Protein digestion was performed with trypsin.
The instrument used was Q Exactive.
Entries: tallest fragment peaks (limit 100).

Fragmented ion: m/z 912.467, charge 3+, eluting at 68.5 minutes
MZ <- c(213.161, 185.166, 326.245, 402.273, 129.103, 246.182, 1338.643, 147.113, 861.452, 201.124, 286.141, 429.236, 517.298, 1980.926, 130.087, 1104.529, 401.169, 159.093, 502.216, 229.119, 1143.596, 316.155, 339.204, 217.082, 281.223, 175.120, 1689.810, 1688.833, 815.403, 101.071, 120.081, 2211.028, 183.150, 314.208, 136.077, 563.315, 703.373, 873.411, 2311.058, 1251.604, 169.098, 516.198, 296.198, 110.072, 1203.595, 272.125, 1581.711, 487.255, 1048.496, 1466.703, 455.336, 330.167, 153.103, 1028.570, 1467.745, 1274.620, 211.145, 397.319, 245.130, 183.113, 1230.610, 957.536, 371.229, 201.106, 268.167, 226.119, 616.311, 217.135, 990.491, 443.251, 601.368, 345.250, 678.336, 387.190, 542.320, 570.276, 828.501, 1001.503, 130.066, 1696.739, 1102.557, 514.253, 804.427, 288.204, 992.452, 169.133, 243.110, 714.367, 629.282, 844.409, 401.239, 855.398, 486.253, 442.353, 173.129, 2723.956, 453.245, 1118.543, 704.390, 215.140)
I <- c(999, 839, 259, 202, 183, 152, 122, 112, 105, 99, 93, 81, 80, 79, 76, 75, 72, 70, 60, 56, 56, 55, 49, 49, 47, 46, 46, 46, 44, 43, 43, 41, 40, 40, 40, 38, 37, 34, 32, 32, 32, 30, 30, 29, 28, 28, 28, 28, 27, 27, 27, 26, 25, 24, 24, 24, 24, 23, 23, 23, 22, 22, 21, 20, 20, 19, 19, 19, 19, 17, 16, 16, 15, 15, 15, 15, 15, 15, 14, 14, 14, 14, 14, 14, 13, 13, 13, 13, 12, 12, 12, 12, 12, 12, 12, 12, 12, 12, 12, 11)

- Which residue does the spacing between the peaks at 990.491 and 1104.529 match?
  The match is asparagine (N): gap 114.038, residue mass 114.043.

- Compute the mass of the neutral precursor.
  2734.379 Da; that is (m/z − 1.00728) times 3.

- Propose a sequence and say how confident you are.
  IVLVTDIGDIDDKSFNEGTWN[Deamidated]GVVK
Match confidence: high
Competing matches: none

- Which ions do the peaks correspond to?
  147.113 = y1; 246.182 = y2; 345.250 = y3; 173.129 = y3 2+; 402.273 = y4; 517.298 = y5; 703.373 = y6; 804.427 = y7; 861.452 = y8; 990.491 = y9; 1104.529 = y10; 1251.604 = y11; 1338.643 = y12; 2311.058 = y21; 213.161 = b2; 326.245 = b3; 129.103 = y1-H2O; 130.087 = y1-NH3; 185.166 = a2; 183.113 = int VT-H2O; 201.124 = int VT; 217.082 = int TD; 229.119 = int DI; 272.125 = int N[Deamidated]GV; 286.141 = int DIG; 296.198 = int LVT-H2O; 314.208 = int LVT; 330.167 = int TDI; 387.190 = int TDIG; 401.169 = int DIGD; 429.236 = int LVTD; 120.081 = imm(F); 159.093 = imm(W)

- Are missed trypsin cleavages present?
  Count: 1. Location: after K13.

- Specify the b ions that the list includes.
  b2 and b3.

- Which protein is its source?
  BMP family ABC transporter substrate-binding protein (FUT82_12460, A0AAE6M7N3, Treponema phagedenis), residues 35 to 59.